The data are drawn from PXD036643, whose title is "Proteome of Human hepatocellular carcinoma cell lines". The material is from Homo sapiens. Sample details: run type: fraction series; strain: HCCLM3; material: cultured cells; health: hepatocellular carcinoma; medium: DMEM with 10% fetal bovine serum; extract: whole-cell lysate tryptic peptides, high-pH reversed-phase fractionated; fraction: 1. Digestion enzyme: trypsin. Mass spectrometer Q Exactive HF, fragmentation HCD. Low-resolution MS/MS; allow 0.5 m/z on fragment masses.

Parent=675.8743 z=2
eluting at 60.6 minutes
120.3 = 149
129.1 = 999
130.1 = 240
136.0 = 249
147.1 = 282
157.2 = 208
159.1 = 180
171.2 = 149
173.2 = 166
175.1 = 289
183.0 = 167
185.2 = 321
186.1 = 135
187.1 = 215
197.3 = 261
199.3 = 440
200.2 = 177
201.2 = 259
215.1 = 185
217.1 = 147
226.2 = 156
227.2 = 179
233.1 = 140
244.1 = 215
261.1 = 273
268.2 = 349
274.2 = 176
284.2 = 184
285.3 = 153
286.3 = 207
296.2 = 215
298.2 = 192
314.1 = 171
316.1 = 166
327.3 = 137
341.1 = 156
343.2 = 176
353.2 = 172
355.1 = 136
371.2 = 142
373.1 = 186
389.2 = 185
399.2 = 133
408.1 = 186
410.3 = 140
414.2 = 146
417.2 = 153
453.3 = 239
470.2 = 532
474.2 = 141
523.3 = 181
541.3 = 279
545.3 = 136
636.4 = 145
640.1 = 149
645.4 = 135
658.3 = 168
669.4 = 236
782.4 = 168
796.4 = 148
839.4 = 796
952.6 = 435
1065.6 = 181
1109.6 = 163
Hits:
- KLSLLC(cam)IDFNK | high
Modified residues: carbamidomethylation on C6
Theoretical neutral mass: 1349.7377 Da
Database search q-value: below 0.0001
From protein: Thimet oligopeptidase (THOP1, P52888)
Location: 170-180
Taxon: Homo sapiens
Precursor neutral mass: 1349.734 Da
Order not fixed by the main ion series: K1-L2, S3-L5
Identified fragments: 129.1 -> y1-H2O; 147.1 -> y1; 244.1 -> y2-NH3; 261.1 -> y2; 408.1 -> y3; 414.2 -> a4; 523.3 -> y4; 636.4 -> y5; 796.4 -> y6; 1109.6 -> y9